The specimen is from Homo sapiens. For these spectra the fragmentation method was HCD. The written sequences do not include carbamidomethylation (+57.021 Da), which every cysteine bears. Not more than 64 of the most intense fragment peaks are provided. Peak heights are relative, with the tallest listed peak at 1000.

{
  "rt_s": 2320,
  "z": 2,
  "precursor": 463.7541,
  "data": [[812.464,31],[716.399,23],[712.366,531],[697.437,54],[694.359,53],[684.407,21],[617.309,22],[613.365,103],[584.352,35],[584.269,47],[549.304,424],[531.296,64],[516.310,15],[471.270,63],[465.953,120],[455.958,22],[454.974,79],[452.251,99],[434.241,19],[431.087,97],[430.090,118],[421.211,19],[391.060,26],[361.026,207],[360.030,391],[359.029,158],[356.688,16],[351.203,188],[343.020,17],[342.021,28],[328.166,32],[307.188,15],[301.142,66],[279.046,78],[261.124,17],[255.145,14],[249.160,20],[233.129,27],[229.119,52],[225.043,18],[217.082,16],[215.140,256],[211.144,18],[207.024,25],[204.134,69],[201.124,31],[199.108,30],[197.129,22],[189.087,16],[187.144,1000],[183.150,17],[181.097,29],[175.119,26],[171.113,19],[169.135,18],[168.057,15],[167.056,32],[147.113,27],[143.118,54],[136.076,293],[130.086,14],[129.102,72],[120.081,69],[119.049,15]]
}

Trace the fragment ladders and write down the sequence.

The neutral mass calculated from the precursor m/z 463.7541 and charge 2+ is 925.494 Da.

y ions, from the C-terminus, starting at water plus a proton (19.018):
y1 147.113: +128.095 = K
y2 204.134: +57.021 = G
y3 351.203: +147.069 = F
y4 452.251: +101.048 = T
y5 549.304: +97.053 = P
y6 712.366: +163.062 = Y
Last y ion to whole peptide (MH+): 214.13 = a gap (could be L/I + T, in either order)

Result: [gap 214.13]YPTFGK, incomplete where a mass is shown.

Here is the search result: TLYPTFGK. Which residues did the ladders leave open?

Gap 214.13 -> TL (214.132)
Its calculated mass is 925.491 Da, and the precursor gives 925.494.

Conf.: confident, 99%
Marked peaks: 120.08: F immonium; 129.10: y1-H2O; 130.09: y1-NH3; 136.08: Y immonium; 147.11: y1; 171.11: int PT-CO; 181.10: int PT-H2O; 187.14: a2; 197.13: b2-H2O; 199.11: int PT; 204.13: y2; 215.14: b2; 233.13: int YP-CO; 261.12: int YP; 351.20: y3; 356.69: y6²⁺; 434.24: y4-H2O; 452.25: y4; 531.30: y5-H2O; 549.30: y5; 694.36: y6-H2O; 712.37: y6